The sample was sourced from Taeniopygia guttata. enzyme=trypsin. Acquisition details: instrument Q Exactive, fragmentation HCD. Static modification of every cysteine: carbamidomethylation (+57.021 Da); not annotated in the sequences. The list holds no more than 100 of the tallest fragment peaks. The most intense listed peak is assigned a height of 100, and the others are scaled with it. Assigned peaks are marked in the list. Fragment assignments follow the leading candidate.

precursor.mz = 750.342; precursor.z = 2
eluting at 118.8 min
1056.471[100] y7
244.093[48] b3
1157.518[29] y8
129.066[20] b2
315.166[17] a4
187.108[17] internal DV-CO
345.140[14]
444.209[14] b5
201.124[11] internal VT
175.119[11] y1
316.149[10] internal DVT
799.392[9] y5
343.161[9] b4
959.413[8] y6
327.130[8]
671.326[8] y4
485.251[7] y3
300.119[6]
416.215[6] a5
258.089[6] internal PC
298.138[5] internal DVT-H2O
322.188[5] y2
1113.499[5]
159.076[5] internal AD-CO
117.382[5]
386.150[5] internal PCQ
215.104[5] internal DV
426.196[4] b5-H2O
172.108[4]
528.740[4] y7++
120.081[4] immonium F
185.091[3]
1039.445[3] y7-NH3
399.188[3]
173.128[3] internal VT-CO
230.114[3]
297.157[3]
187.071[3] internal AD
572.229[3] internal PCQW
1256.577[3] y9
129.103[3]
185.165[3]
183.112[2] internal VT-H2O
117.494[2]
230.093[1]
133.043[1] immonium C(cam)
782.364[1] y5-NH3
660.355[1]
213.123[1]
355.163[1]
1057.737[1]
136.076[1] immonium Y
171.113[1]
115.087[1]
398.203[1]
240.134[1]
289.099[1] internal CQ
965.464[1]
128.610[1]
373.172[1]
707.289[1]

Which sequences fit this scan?
GADVTPCQWYFR (confident)

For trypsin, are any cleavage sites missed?
None present.

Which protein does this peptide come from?
Cytochrome c oxidase subunit 6B1 (LOC115492946, A0A674HSR2), residues 48 to 59; the same sequence is also encoded elsewhere (other genes: 2).